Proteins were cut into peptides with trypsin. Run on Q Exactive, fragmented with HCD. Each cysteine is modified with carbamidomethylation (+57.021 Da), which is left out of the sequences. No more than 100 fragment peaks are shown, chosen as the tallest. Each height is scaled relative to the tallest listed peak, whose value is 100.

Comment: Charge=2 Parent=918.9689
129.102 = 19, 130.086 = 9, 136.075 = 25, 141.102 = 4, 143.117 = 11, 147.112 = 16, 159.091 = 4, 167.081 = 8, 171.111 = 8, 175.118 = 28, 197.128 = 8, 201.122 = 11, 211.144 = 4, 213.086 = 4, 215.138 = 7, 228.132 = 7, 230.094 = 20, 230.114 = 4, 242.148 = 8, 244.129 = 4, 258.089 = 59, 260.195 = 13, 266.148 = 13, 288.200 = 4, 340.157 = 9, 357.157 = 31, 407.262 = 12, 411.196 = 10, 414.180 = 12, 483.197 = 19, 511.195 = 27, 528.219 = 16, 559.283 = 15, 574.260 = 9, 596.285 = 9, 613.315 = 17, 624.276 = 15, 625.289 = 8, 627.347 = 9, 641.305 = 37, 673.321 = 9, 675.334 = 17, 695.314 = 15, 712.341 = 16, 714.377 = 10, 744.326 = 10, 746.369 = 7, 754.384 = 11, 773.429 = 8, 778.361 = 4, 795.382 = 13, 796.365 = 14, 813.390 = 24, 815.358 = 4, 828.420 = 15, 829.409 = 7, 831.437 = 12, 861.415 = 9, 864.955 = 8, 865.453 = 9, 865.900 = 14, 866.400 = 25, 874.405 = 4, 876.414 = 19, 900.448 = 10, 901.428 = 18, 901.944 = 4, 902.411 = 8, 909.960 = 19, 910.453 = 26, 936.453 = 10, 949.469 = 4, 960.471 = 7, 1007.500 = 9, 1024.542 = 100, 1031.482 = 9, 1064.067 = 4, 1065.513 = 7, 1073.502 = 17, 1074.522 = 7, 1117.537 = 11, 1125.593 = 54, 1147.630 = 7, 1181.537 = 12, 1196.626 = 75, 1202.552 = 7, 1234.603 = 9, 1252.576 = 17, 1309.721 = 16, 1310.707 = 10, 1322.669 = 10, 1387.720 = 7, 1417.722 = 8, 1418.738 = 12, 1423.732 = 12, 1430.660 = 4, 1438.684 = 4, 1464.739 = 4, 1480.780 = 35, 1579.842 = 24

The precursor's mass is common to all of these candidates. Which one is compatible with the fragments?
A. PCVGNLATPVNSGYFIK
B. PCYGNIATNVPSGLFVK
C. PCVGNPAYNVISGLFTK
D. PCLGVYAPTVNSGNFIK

The answer is A, PCVGNLATPVNSGYFIK. Matching the b and y ions to the spectrum gives 22 for A, 3 for B, 9 for C and 7 for D.

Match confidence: very high
Peak identities:
ion	m/z
y1-H2O	129.102
y1-NH3	130.086
Y immonium	136.075
y1	147.112
PV internal	197.128
NL internal	228.132
a2	230.094
b2	258.089
y2	260.195
b3	357.157
y3	407.262
b4	414.180
b5-NH3	511.195
b5	528.219
a6	613.315
b6-NH3	624.276
y5	627.347
b6	641.305
b7-NH3	695.314
b7	712.341
y6	714.377
b8-H2O	795.382
b8-NH3	796.365
b8	813.390
y7	828.420
parent-H2O++	909.960
b9	910.453
y9-NH3	1007.500
y9	1024.542
y10	1125.593
y11	1196.626
y12	1309.721
y13	1423.732
b14	1430.660
y14	1480.780
y15	1579.842